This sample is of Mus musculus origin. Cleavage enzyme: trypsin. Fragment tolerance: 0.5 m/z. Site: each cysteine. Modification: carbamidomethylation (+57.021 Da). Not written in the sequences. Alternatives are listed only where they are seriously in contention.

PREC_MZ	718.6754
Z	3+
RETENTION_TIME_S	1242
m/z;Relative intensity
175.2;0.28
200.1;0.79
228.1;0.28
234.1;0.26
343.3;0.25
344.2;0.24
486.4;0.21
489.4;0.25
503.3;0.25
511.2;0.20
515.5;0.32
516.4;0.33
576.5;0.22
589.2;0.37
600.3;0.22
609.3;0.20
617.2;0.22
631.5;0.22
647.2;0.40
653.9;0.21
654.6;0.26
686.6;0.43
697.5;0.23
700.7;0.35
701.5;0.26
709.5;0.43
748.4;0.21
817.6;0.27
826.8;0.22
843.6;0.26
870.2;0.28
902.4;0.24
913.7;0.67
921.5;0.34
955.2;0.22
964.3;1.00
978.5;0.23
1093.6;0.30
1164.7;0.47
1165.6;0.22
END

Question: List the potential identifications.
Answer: NLTSSEETKADETTASGKER
Estimated confidence: 99%

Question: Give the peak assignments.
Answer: {"y1": 175.2, "y4": 489.4, "y5": 576.5, "y7": 748.4, "y9": 978.5, "y10": 1093.6, "y11": 1164.7, "y12(2+)": 647.2, "y13(2+)": 697.5, "y15(2+)": 826.8, "y16(2+)": 870.2, "y17(2+)": 913.7, "y18(2+)": 964.3, "b2": 228.1, "b5": 503.3, "b11(2+)": 589.2, "y15-H2O(2+)": 817.6, "y18-H2O(2+)": 955.2, "b5-NH3": 486.4, "a2": 200.1, "y11 13C": 1165.6}

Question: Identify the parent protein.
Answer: Homeobox protein cut-like 1 (Cux1, P53564), residues 832 to 851.

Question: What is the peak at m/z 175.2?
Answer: m/z 175.2 is y1: the last residue (R), charge 1+.

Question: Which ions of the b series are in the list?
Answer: b2, b5 and b11.

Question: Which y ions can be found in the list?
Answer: y1, y4, y5, y7, y9, y10, y11, y12, y13, y15, y16, y17 and y18.